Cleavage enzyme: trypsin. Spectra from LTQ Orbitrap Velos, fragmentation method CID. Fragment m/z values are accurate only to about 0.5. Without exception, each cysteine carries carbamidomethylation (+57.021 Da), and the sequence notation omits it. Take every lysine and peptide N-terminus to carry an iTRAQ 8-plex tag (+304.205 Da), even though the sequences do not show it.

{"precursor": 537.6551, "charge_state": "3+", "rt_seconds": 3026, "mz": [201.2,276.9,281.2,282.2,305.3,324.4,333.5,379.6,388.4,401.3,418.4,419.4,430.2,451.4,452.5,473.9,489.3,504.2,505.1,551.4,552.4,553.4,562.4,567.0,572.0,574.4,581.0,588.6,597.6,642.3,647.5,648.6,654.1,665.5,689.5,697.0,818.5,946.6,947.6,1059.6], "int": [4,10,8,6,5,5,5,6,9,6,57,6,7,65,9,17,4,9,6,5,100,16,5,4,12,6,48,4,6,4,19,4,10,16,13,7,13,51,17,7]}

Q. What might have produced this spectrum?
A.
* IVGDEQLTK | 99%

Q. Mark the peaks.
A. 451.4: y1 +K, 552.4: y2 +T, 276.9: y2²⁺, 665.5: y3 +L, 333.5: y3²⁺, 597.6: y8²⁺, 418.4: b1 +I, 574.4: b3 +VG, 689.5: b4 +D, 818.5: b5 +E, 946.6: b6 +Q, 473.9: b6²⁺, 1059.6: b7 +L, 581.0: b8²⁺ +T, 647.5: y3-H2O, 388.4: y4-H2O²⁺, 588.6: y8-H2O²⁺, 572.0: b8-H2O²⁺, 489.3: a2, 419.4: b1 M+1, 452.5: y1 M+1, 553.4: y2 M+1, 947.6: b6 M+1

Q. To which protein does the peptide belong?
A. Ataxin-10 (Atxn10, Q9ER24, Rattus norvegicus), residues 254 to 262.

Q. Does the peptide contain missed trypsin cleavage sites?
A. Zero missed sites.

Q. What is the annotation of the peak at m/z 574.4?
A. The ion b3 gives the peak at m/z 574.4; it corresponds to the first 3 residues (IVG), charge 1+.

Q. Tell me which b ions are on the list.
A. b1, b3, b4, b5, b6, b7 and b8.